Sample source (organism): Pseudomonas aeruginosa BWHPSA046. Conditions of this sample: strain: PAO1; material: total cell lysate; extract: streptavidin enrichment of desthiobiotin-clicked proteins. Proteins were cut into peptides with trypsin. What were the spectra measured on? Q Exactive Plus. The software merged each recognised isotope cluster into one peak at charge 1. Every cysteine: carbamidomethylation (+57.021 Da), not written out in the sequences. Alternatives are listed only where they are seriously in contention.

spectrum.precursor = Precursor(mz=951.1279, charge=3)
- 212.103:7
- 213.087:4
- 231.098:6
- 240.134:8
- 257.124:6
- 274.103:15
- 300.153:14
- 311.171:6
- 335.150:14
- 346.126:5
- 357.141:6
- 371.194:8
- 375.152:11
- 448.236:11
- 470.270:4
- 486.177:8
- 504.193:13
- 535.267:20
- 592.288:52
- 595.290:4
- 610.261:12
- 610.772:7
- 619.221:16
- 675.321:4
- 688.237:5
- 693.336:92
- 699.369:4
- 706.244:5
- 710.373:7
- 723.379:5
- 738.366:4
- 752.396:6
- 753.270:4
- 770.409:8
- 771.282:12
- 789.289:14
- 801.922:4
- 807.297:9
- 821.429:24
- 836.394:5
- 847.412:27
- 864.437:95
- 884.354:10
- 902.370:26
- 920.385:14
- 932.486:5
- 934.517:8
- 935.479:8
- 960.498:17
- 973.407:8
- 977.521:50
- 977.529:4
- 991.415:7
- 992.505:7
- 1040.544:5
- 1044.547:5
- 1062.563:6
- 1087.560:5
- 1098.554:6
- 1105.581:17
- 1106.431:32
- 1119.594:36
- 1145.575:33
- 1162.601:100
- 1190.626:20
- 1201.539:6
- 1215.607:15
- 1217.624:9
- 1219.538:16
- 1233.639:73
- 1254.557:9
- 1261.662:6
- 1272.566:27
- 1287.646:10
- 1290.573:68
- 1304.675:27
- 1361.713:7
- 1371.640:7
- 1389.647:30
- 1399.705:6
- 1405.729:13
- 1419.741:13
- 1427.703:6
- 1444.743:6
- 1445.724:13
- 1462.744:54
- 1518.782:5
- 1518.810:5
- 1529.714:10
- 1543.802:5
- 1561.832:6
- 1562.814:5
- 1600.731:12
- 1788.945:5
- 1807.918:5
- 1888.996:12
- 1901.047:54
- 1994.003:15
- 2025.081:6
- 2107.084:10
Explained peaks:
y2+	335.150
y3+	448.236
y4+	535.267
y5+	592.288
y6+	693.336
y7+	864.437
y8+	977.521
y9+	1105.581
y10+	1162.601
y11+	1233.639
y12+	1304.675
y13+	1405.729
y14+	1462.744
b3+	274.103
b4+	375.152
b5+	504.193
b6+	619.221
b8+	807.297
b9+	920.385
b10+	991.415
b12+	1219.538
b13+	1290.573
b14+	1389.647
y6-H2O+	675.321
y7-NH3+	847.412
y8-NH3+	960.498
y9-H2O+	1087.560
y10-NH3+	1145.575
y12-NH3+	1287.646
y14-H2O+	1444.743
y14-NH3+	1445.724
y15-H2O+	1543.802
b4-H2O+	357.141
b7-H2O+	688.237
b8-H2O+	789.289
b9-H2O+	902.370
b10-H2O+	973.407
b13-H2O+	1272.566
b14-H2O+	1371.640
b17-H2O+	1600.731
internal ET-H2O	213.087
internal ET	231.098
internal AGQ	257.124
internal TED	346.126
internal ADLA	371.194
internal GQIK(carb)	470.270
Leading candidate: SGETEDSTIADLAVGTAAGQIK(carb)TGSLCR
ID confidence: fairly confident, 90%
Mods: carbamylation on K22 | Molecular formula: C115H195N35O47S | Calculated mass: 2850.3665 Da | Intensity explained: 67% | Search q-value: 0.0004 | Source protein: Enolase (eno, Q9HXZ5) | Residues: 371-398 | Neutral mass: 2850.362 Da | Order not shown by the fragments: S1-E3, S7-T8, D11-L12, C27-R28